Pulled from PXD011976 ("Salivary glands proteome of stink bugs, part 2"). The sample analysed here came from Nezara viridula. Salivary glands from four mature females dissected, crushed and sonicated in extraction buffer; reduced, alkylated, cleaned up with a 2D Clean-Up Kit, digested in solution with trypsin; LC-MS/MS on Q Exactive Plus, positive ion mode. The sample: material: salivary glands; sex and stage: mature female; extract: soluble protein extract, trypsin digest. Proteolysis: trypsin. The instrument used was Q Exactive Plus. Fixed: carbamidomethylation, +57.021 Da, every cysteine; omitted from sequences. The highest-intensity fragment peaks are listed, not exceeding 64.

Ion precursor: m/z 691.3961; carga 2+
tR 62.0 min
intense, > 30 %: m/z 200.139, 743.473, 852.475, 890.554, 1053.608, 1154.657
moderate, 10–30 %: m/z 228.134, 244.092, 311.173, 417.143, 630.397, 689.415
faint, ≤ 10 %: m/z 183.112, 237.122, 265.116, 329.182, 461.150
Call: NITYFIQTLLR (99%)
Calculated mass: 1380.7765 Da; Mass error: +0.8 ppm; Share of listed intensity explained: 78%; Cleavages seen: 5 of 10; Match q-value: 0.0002; Protein match: Actin-related protein 3 (NEZAVI_LOCUS618, A0A9P0DYI4); Organism: Nezara viridula; Observed mass: 1380.778 Da
Peak identities: 630.397 (y5), 743.473 (y6), 890.554 (y7), 1053.608 (y8), 1154.657 (y9), 228.134 (b2), 329.182 (b3), 311.173 (b3-H2O), 200.139 (a2), 237.122 (int. TY-CO), 265.116 (int. TY)